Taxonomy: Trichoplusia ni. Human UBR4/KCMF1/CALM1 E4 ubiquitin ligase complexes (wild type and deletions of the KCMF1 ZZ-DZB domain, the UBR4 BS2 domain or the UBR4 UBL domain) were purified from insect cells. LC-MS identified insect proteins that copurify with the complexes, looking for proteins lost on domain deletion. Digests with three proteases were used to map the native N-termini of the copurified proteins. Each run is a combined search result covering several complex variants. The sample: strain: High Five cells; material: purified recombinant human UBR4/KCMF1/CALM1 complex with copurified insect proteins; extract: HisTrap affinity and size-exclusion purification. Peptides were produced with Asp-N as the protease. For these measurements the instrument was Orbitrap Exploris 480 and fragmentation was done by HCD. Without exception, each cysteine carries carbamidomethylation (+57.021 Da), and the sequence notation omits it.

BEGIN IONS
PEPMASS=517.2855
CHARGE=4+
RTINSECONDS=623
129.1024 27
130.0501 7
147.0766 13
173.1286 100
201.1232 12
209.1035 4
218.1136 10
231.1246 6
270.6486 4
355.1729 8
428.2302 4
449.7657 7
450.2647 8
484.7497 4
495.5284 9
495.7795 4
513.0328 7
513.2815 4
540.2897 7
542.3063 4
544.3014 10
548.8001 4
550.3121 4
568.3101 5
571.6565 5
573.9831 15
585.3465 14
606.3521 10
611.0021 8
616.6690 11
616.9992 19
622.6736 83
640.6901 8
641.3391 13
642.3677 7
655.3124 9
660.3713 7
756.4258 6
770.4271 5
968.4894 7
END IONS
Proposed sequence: SLGARATKGGAKGGAKDGKHAQ
Chance of being right: 99%
Mods: none | Backbone bonds with an ion: 11 of 21 | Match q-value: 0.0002 | From protein: Protein lingerer-like (LOC113503108, A0A7E5WKS7) | Residues: 2-23 | Organism: Trichoplusia ni | Measured neutral mass: 2065.113 Da | Residues the ladder does not order: G3-K8, G9-A11, G13-A15, G18-K19
Peaks accounted for: 130.0501 [y(1)-NH3], 147.0766 [y(1)], 173.1286 [a(2)], 201.1232 [b(2)], 209.1035 [HA internal], 218.1136 [y(2)], 270.6486 [y(5) 2+], 355.1729 [y(3)], 484.7497 [y(10) 2+], 495.5284 [y(21) 4+], 495.7795 [y(21) 4+ M+1], 513.0328 [p-NH3 4+], 513.2815 [p-NH3 4+ M+1], 540.2897 [y(5)], 548.8001 [y(11) 2+], 622.6736 [y(20) 3+], 640.6901 [b(21) 3+], 641.3391 [y(14) 2+], 642.3677 [b(15) 2+], 655.3124 [y(6)], 660.3713 [y(21) 3+], 968.4894 [y(10)]